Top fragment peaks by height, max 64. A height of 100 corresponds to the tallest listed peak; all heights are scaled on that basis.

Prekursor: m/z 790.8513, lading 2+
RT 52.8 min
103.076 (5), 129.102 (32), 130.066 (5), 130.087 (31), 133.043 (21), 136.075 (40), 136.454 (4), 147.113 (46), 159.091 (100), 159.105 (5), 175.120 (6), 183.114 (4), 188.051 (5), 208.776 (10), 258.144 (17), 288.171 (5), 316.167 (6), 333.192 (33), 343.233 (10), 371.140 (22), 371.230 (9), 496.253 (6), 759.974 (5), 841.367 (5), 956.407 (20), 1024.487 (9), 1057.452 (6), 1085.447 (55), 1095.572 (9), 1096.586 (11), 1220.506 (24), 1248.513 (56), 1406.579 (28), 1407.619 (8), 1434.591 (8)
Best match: (-17.03)-QVC(+57.02)WGARDEYWK [near certain]
Formula: C72H97N19O20S
Share of listed intensity explained: 75%
Cleavages seen: 7 of 11
Source protein: Cytochrome c oxidase assembly factor 6 homolog (COA6, Q5JTJ3)
Residues: 56-67
Measured neutral mass: 1579.688 Da
Order taken from the database: Q1-C3, G5-R7
Fragment annotation: 147.113 = y1, 333.192 = y2, 496.253 = y3, 1024.487 = y8, 371.140 = b3, 841.367 = b7, 956.407 = b8, 1085.447 = b9, 1248.513 = b10, 1434.591 = b11, 129.102 = y1-H2O, 130.087 = y1-NH3, 316.167 = y2-NH3, 183.114 = a2, 1057.452 = a9, 133.043 = imm C(cam), 136.075 = imm Y, 159.091 = imm W

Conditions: Sample source (organism): Homo sapiens. Sample conditions: run type: fraction series; material: kidney cortex biopsy, pooled; fraction: gel slice 23. Protease used: trypsin. The spectra were recorded on Q Exactive HF.